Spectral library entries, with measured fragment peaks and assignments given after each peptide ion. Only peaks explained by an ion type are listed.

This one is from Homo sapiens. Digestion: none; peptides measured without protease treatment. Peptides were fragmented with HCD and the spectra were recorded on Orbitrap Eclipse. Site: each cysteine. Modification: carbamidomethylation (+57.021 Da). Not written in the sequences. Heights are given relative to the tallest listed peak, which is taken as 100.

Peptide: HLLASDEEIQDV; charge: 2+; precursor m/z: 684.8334
215.10 3 y2-H2O
216.10 3 QD-CO internal
223.15 10 a2
233.11 23 y2
242.15 10 IQ internal
244.09 18 QD internal
251.15 21 b2
343.16 24 y3-H2O
346.22 11 b3-H2O
357.18 6 IQD internal
361.17 13 y3
364.23 9 b3
435.27 12 b4
448.21 6 b8 2+
504.29 3 b5-H2O
504.75 4 b9 2+
522.30 5 b5
637.33 18 b6
738.37 3 a7
748.36 3 b7-H2O
766.37 26 b7
867.42 11 a8
877.40 7 b8-H2O
895.41 100 b8
980.50 6 a9
1008.50 46 b9
1136.56 17 b10
1251.58 7 b11
Match probability: 0.99

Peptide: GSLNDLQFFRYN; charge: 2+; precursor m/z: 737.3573
120.08 34 imm F
136.08 21 imm Y
240.13 33 b3-H2O
296.12 15 y2
343.16 27 LND internal
452.22 43 y3
470.19 16 b5-NH3
582.27 20 y4-NH3
599.29 50 y4
600.28 21 y9-NH3 2+
729.34 30 y5-NH3
746.36 100 y5
857.40 36 b8-H2O
858.42 21 b8-NH3
874.42 91 y6
987.50 43 y7
1102.53 48 y8
1216.59 45 y9
Match probability: 0.99

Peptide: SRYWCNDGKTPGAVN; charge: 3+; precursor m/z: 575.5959
133.06 100 y1
136.07 5 imm Y
155.08 22 PG internal
215.10 6 y2-NH3
226.12 40 PGA internal
227.11 17 b2-NH3
232.13 13 y2
244.14 12 b2
325.19 17 PGAV internal
407.20 13 b3
457.24 7 y5
565.28 15 a4
593.28 21 b4
634.76 6 b10 2+
702.81 7 b12-H2O 2+
711.82 8 b12 2+
738.32 24 b13-H2O 2+
743.40 8 y8
747.33 13 b13 2+
747.82 13 b13 2+ iso1
753.30 10 b5
787.85 17 b14-H2O 2+
796.86 11 b14 2+
982.37 44 b7
1039.39 19 b8
1167.47 17 b9
1250.51 12 b10-H2O
1251.48 8 b10-NH3
1268.52 9 b10
Match probability: 0.99

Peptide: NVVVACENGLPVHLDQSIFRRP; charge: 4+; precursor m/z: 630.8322
133.04 8 imm C(cam)
171.15 30 VV-CO internal
186.12 97 a2
199.14 20 VV internal
214.12 58 b2
232.07 13 AC internal
290.08 9 CE internal
313.19 41 b3
452.26 14 y7 2+
488.94 10 y12 3+
634.85 12 y10 2+
680.02 21 y17 3+
684.38 9 y11 2+
703.70 32 y18 3+
724.39 10 y12-NH3 2+
732.91 100 y12 2+
736.71 16 y19 3+
769.74 12 y20 3+
789.45 13 y13 2+
817.96 33 y14 2+
874.98 50 y15 2+
903.51 15 y7
930.50 12 y16-H2O 2+
930.99 17 y16-NH3 2+
939.50 48 y16 2+
1019.51 27 y17 2+
1046.53 8 y18-NH3 2+
1055.03 40 y18 2+
Match probability: 0.99